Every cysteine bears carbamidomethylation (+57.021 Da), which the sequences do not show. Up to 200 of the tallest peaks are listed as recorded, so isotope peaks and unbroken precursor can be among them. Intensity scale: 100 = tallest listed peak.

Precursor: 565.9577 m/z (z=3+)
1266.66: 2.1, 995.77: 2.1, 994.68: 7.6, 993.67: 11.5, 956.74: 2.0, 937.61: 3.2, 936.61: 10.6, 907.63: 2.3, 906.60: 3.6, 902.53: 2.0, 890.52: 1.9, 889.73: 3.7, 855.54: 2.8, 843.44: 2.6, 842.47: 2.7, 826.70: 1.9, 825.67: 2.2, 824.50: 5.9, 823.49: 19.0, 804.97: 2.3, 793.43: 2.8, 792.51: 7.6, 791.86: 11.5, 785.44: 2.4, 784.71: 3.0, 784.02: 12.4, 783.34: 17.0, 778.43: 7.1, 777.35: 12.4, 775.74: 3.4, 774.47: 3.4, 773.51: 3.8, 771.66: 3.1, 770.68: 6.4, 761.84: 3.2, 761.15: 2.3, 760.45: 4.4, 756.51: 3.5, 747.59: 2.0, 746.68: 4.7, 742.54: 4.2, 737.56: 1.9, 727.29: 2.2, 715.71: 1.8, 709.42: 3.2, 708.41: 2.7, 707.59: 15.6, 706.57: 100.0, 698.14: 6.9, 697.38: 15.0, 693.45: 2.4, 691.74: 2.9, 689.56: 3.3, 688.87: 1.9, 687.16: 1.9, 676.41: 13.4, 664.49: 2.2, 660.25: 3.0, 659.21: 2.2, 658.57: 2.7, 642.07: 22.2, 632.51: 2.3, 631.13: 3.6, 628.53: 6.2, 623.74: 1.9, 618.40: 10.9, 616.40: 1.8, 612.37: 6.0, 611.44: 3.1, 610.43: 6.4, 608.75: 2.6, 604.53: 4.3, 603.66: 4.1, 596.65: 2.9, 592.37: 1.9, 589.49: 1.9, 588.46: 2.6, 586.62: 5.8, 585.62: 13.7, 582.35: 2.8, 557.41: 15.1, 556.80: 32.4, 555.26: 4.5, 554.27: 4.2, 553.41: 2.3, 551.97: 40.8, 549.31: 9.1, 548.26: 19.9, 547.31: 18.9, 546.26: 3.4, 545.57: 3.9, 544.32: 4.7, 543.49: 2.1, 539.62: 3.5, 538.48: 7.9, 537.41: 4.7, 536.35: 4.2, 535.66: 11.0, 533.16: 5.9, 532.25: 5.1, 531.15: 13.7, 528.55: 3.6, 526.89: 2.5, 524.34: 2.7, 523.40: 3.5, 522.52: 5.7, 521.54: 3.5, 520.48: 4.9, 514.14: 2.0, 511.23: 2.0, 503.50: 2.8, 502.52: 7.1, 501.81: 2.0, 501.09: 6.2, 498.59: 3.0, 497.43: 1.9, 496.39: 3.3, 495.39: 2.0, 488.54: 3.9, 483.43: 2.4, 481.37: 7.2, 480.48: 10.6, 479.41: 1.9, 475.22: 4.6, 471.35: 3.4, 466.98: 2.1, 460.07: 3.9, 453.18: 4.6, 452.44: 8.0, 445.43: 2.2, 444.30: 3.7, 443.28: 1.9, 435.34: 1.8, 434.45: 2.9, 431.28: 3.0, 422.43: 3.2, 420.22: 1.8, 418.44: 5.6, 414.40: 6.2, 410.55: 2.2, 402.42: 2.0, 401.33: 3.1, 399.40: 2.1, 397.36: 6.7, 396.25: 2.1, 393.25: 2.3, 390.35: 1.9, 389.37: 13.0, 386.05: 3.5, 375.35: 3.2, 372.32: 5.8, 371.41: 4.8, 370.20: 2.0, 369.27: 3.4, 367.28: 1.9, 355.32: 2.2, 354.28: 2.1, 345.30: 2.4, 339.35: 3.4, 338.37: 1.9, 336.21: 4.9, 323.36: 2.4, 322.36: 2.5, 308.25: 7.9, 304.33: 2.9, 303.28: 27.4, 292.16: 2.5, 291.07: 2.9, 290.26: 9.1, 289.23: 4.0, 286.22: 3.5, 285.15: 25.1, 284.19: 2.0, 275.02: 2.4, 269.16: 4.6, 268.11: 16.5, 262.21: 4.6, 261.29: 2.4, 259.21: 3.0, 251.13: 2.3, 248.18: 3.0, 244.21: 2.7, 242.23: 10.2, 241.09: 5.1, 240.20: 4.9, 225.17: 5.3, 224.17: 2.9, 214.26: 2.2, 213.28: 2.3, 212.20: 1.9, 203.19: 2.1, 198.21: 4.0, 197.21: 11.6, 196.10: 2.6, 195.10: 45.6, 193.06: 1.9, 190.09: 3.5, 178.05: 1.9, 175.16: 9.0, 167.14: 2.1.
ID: (carb)-IKELTYQTEEDRK
Confidence: 75%
Runners-up: IK(carb)ELTYQTEEDRK 10%; none of these 15%
Taxon: Mus musculus
Precursor neutral mass: 1694.851 Da
Ion assignments (top candidate):
303.28 → y2
547.31 → y4
676.41 → y5
777.35 → y6
389.37 → y6(2+)
585.62 → y9(2+)
642.07 → y10(2+)
706.57 → y11(2+)
285.15 → b2
268.11 → b2-17
697.38 → b11(2+) or y11-18(2+)
778.43 → y6 isotope

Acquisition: Organism of origin: Mus musculus. Digestion protease: trypsin. Peptides were fragmented with CID and the spectra were recorded on LTQ Orbitrap Elite. Fragment tolerance: 0.5 m/z.